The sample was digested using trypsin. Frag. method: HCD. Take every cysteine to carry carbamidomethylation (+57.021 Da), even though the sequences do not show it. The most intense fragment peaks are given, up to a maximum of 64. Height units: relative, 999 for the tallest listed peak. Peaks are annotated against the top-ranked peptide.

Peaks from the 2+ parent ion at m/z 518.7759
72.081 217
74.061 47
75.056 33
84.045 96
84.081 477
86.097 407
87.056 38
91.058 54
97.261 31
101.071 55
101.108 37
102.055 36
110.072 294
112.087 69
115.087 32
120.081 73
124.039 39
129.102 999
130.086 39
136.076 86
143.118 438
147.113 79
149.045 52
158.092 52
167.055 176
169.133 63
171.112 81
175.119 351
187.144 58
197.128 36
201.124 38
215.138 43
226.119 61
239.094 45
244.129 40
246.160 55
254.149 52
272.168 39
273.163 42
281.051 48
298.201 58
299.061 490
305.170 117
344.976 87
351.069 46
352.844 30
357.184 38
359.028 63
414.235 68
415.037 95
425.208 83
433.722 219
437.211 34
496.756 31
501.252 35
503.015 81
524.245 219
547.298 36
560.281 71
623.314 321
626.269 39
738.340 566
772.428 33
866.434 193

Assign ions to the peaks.
175.119 (y1 +R), 437.211 (y3 +FD), 524.245 (y4 +S), 623.314 (y5 +V), 738.340 (y6 +D), 866.434 (y7 +K), 433.722 (y7++), 171.112 (b2 +GI), 414.235 (b4 +KD), 158.092 (y1-NH3), 425.208 (y7-NH3++), 143.118 (a2), 244.129 (internal KD), 72.081 (immonium V), 84.081 (immonium K-NH3), 86.097 (immonium L/I), 101.108 (immonium K), 112.087 (immonium R-NH3), 120.081 (immonium F)

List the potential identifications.
GIKDVSFDR, near certain, 99%